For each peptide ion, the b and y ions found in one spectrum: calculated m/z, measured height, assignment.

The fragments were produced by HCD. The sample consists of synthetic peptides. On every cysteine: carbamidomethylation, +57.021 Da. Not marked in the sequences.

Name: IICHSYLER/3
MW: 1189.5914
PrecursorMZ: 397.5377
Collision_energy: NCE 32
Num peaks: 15
175.119 32 y1
227.175 3 b2
262.636 1 b4++
304.162 8 y2
387.206 1 b3
402.704 49 y6++
417.246 18 y3
482.719 43 y7++
539.261 9 y8++
580.309 30 y4
611.297 1 b5
667.341 100 y5
774.360 1 b6
804.400 43 y6
964.431 9 y7

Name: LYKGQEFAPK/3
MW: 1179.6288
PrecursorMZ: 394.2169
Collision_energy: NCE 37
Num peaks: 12
147.113 27 y1
244.166 100 y2
277.155 2 b2
315.203 20 y3
452.748 5 y8++
462.271 9 y4
469.243 1 b8++
591.314 5 y5
719.372 3 y6
776.394 20 y7
866.441 1 b7
904.489 2 y8

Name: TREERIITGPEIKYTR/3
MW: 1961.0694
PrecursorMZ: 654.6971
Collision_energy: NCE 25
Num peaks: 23
175.119 70 y1
258.156 17 b2
336.675 39 b5++
387.199 29 b3
449.759 19 b7++
453.756 19 y7++
482.267 14 y8++
500.283 16 b8++
516.241 18 b4
528.793 25 b9++
532.790 13 y9++
567.325 18 y4
641.841 100 b11++
680.409 35 y5
698.383 20 b12++
723.925 36 y12++
762.431 30 b13++
788.446 67 y13++
843.962 18 b14++
852.968 49 y14++
894.486 30 b15++
906.504 21 y7
1064.573 11 y9

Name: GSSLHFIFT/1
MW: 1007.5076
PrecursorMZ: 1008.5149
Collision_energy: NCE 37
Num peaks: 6
232.093 6 b3
267.134 7 y2
345.177 5 b4
482.236 100 b5
629.304 66 b6
742.388 9 b7

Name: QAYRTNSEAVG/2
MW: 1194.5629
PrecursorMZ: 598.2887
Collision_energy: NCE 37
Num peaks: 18
175.108 36 y2
200.103 8 b2
246.145 2 y3
363.166 3 b3
367.683 1 b6++
411.199 4 b7++
462.219 2 y5
475.720 7 b8++
511.239 2 b9++
519.267 5 b4
620.315 3 b5
734.358 7 b6
821.390 11 b7
833.411 2 y8
950.433 100 b8
996.474 9 y9
1021.470 62 b9
1067.512 3 y10

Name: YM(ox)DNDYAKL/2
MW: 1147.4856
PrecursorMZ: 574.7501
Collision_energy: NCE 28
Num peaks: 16
132.102 6 y1
260.197 42 y2
311.106 25 b2
331.234 16 y3
426.133 8 b3
493.218 10 y8++
494.297 15 y4
540.176 4 b4
609.324 8 y5
655.203 20 b5
723.367 16 y6
818.266 7 b6
838.394 100 y7
889.303 14 b7
985.430 40 y8
1017.398 2 b8

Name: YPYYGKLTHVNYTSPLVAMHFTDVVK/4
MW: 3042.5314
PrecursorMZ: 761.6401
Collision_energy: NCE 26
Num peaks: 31
147.113 100 y1
173.128 30 y3++
246.181 31 y2
261.123 91 b2
345.250 35 y3
423.229 36 y7++
424.187 37 b3
488.750 23 y8++
524.268 40 y9++
561.324 15 y5
562.282 25 b9++
611.816 32 b10++
666.344 16 b17+++
668.838 39 b11++
678.871 38 y12++
708.393 48 y6
720.370 26 y19+++
722.387 29 y13++
750.370 31 b12++
772.911 34 y14++
844.409 26 b14++
845.452 64 y7
854.442 45 y15++
874.125 45 y23+++
885.451 62 b7
900.437 77 b23+++
911.464 49 y16++
928.479 61 y24+++
949.478 59 b16++
976.492 46 y8
1047.529 39 y9